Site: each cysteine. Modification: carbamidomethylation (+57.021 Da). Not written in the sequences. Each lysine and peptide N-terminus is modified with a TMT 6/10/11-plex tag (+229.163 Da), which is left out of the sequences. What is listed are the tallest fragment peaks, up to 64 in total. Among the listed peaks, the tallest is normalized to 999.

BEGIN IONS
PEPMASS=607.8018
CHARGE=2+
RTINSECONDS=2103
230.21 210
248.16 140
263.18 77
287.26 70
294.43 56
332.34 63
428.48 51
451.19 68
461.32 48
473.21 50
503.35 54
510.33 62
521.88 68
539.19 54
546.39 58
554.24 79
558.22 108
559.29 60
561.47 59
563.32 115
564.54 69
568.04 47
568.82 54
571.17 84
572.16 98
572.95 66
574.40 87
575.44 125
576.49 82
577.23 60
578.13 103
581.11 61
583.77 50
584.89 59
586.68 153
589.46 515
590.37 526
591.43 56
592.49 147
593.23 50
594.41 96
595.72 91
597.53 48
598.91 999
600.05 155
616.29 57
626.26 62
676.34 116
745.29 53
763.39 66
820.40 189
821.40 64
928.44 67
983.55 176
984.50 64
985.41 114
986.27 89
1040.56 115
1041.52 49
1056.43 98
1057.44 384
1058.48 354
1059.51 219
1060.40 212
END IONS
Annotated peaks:
287.26  b1+
461.32  b3+
539.19  y5+
561.47  a4+
571.17  b4-H2O+
572.16  b4-NH3+
589.46  b4+
598.91  p-H2O++
626.26  y6+
676.34  b5+
745.29  b6-H2O+
763.39  b6+
820.40  b7+
821.40  b7+ isotope
928.44  y9+
983.55  b8+
984.50  b8+ isotope
1040.56  b9+
1041.52  b9+ isotope
Candidate peptides:
1. GSSQSSGYGR 0.99
Modified residues: only the fixed ones
Calculated monoisotopic mass: 1213.5890 Da
Mass error: +0.0 ppm
Backbone bonds with an ion: 8 of 9
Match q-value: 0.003
Organism: Homo sapiens
Specificity: one end was not made by the enzyme
Residues the ladder does not order: none

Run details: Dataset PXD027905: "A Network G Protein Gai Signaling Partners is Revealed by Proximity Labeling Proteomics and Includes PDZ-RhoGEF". Species of origin: Homo sapiens. Reduction with DTT, chloroacetamide alkylation, trypsin digestion, C18 desalting, TMT10plex labeling, pooled, high-pH reversed-phase fractionation into 8 fractions; nano-LC C18 50 cm, Orbitrap Fusion, multinotch SPS-MS3 quantitation. For digestion, trypsin was used. Fragmentation by CID; spectra measured on Orbitrap Fusion. Fragment masses are of low resolution, good to about 0.5 m/z.